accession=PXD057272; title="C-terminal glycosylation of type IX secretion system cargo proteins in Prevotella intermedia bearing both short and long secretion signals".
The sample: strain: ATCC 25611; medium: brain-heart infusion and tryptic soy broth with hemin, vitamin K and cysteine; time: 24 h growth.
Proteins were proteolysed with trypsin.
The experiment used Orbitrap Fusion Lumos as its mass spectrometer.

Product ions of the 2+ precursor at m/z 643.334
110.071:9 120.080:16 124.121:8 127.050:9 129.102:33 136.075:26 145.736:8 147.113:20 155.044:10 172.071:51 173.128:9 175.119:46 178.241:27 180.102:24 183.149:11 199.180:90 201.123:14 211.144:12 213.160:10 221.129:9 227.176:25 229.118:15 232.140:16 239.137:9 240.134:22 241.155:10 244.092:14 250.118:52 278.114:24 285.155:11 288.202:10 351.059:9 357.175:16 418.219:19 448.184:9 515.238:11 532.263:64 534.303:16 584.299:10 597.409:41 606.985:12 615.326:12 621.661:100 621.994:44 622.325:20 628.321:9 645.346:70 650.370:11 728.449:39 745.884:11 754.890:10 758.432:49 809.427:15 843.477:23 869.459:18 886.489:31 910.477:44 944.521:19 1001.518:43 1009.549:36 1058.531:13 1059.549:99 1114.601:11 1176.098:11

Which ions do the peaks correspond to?
y1 at 175.119, y2 at 232.140, y3 at 418.219, y4 at 532.263, y5 at 645.346, y6 at 758.432, y7 at 886.489, y8 at 1001.518, y9 at 1114.601, b2 at 172.071, b3 at 285.155, y4-NH3 at 515.238, y5-NH3 at 628.321, y7-NH3 at 869.459, b2-NH3 at 155.044, internal-LDQ at 357.175

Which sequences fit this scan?
#1 GNLDQLINWGR: 99%

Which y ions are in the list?
y1, y2, y3, y4, y5, y6, y7, y8 and y9.

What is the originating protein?
NADH-quinone oxidoreductase subunit B (nuoB, A0A0H5BMP9), residues 39 to 49.